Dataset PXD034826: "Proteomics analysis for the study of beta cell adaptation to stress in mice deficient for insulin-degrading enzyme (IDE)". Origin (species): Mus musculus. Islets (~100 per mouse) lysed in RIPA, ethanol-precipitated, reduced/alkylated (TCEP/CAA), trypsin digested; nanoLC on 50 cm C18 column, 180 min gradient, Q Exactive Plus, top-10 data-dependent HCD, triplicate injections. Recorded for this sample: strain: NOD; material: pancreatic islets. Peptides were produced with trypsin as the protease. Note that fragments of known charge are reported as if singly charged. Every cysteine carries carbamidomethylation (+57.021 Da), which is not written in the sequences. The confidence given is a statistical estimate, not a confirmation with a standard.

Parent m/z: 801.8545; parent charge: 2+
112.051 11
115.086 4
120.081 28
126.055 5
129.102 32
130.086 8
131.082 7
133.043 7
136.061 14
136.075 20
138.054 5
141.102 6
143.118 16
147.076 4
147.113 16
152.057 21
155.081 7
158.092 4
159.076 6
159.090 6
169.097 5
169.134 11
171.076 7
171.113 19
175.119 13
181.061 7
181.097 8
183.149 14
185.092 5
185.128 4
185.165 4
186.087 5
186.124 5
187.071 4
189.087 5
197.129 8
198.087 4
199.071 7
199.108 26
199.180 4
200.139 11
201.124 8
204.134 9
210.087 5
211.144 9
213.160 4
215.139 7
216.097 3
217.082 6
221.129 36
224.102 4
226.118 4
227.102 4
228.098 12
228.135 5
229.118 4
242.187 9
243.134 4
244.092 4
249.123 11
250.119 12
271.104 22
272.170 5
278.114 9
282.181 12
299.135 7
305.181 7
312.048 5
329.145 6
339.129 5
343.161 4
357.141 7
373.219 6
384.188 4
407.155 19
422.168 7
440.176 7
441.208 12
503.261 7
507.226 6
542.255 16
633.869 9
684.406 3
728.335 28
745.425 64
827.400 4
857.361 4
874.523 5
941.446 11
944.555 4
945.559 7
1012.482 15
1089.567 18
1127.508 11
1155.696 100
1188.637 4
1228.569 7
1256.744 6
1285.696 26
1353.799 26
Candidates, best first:
1. ESGTTDANVWTGLHD (very strong)
Calculated mass: 1601.6958 Da; Precursor error: -0.8 ppm; Explained intensity: 15%; Observed mass: 1601.694 Da; Order not fixed by the main ion series: E1-S2, G3-T4, H14-D15
Fragment ions: 728.335 y6 | 271.104 y2 | 542.255 y5 | 1012.482 y9 | 441.208 y4 | 1127.508 y10 | 941.446 y8 | 1228.569 y11 | 199.071 b2-H2O | 357.141 b4-H2O | 159.090 W immonium | 217.082 b2 | 189.087 a2 | 827.400 y7 | 857.361 b9-H2O | 384.188 y3